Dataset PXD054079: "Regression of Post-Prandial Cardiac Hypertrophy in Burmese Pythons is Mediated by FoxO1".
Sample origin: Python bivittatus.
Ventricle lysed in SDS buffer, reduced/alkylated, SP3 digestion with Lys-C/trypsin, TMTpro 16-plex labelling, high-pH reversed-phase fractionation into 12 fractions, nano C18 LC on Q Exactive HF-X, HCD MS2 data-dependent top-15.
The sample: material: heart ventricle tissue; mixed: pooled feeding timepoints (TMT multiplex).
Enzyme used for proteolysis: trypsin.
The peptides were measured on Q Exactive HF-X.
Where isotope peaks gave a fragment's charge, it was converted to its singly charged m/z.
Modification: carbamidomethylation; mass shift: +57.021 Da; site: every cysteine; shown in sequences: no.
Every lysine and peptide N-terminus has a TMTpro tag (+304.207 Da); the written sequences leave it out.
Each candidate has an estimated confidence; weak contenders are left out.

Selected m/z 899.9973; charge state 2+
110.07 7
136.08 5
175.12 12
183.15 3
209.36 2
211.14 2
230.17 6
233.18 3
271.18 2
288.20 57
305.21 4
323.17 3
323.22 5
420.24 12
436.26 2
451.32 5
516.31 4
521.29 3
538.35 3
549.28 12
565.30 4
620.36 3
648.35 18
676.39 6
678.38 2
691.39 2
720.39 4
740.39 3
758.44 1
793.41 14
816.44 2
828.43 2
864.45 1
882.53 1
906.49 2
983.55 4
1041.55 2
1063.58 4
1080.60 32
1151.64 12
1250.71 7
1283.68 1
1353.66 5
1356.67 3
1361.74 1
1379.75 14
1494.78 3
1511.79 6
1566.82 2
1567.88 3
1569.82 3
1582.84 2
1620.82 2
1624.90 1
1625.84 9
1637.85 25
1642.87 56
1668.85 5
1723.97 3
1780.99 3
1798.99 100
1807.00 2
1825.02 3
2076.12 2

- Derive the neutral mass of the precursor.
  Multiplying (m/z − 1.00728) by 2 gives a neutral mass of 1797.980 Da.

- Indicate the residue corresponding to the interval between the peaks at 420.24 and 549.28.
  Difference 129.04, in line with glutamate (E) (residue mass 129.04).

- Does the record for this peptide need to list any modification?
  None to report.

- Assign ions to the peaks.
  175.12 -> y1 +R, 288.20 -> y2 +I, 516.31 -> y4 +LD, 758.44 -> y6 +LE, 983.55 -> y8 +PQ, 1080.60 -> y9 +P, 1151.64 -> y10 +A, 1250.71 -> y11 +V, 1379.75 -> y12 +E, 420.24 -> b1 +D, 549.28 -> b2 +E, 648.35 -> b3 +V, 816.44 -> b5 +AP, 1041.55 -> b7 +PQ, 1283.68 -> b9 +LE, 1511.79 -> b11 +LD, 271.18 -> y2-NH3, 1063.58 -> y9-NH3, 1361.74 -> y12-H2O, 521.29 -> a2, 620.36 -> a3, 1798.99 -> parent, 323.17 -> int(PPQ), 436.26 -> int(PPQL), 565.30 -> int(PPQLE), 678.38 -> int(PPQLEL), 305.21 -> intact tag

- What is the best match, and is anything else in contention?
  * DEVAPPQLELDIR	confident, 99%

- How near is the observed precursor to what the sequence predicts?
  Theory gives m/z 899.9971; the error is then +0.2 ppm.

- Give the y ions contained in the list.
  y1, y2, y4, y6, y8, y9, y10, y11 and y12.

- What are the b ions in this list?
  b1, b2, b3, b5, b7, b9 and b11.

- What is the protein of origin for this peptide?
  Titin (TTN, A0A9F5I8Y1), residues 16108 to 16120.